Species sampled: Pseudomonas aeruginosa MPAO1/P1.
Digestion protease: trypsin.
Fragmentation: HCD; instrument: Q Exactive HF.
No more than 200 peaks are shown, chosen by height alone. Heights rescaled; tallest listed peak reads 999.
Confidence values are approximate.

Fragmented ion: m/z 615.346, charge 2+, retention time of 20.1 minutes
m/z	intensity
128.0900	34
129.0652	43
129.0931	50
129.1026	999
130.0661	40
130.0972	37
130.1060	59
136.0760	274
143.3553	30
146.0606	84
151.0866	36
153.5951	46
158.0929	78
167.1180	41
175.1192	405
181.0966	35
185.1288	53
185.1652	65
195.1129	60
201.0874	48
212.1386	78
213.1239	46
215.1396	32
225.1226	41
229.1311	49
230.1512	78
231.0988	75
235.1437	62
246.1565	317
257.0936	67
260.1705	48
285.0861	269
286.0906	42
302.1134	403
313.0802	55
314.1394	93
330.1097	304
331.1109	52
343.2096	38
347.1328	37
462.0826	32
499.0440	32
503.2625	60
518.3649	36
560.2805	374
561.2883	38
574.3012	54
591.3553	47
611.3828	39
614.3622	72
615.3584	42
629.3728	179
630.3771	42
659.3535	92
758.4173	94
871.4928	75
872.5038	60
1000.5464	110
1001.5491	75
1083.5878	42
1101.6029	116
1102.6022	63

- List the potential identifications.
  KTELEGAALAAR (prob. 99%)

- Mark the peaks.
  175.1192: y1
246.1565: y2
629.3728: y7
758.4173: y8
871.4928: y9
1000.5464: y10
1101.6029: y11
230.1512: b2
158.0929: y1-NH3
229.1311: y2-NH3
1083.5878: y11-H2O
212.1386: b2-H2O
213.1239: b2-NH3
630.3771: y7 M+1
872.5038: y9 M+1
1001.5491: y10 M+1
1102.6022: y11 M+1